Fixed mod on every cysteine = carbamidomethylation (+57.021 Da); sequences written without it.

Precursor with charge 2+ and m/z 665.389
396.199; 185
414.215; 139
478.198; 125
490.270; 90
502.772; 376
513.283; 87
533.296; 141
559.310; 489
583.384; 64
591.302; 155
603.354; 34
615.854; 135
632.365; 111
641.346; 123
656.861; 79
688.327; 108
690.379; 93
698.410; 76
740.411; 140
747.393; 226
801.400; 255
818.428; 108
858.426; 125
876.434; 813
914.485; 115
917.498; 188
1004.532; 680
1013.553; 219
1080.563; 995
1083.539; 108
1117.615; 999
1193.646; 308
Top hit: VILKEDVTDLGK
P(correct): 99%
Mods: none; Elemental formula: C59H104N14O20; Monoisotopic mass: 1328.7551 Da; Intensity explained: 56%; Cleavages seen: 8 of 11; Observed mass: 1328.763 Da
Fragment annotation: 533.296 = y5 | 632.365 = y6 +V | 747.393 = y7 +D | 876.434 = y8 +E | 1004.532 = y9 +K | 502.772 = y9++ | 1117.615 = y10 +L | 559.310 = y10++ | 615.854 = y11++ +I | 583.384 = b5 | 698.410 = b6 +D | 1013.553 = b9 +VTD | 858.426 = y8-H2O
Apparently also in the isolation window: HLYVQVIDDTK, 2+, precursor 665.86. Ions: 414.215 = b3 | 513.283 = b4 | 591.302 = y5 | 641.346 = b5 | 740.411 = b6 | 818.428 = y7 | 917.498 = y8 | 1080.563 = y9 | 1193.646 = y10

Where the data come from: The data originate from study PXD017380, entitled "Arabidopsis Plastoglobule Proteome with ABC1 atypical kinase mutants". Species: Arabidopsis thaliana. The sample: strain: Col-0; time: 2.5 weeks growth; medium: soil, 16 hour photoperiod. Proteins were cut into peptides with trypsin. Instrument for these spectra: Q Exactive.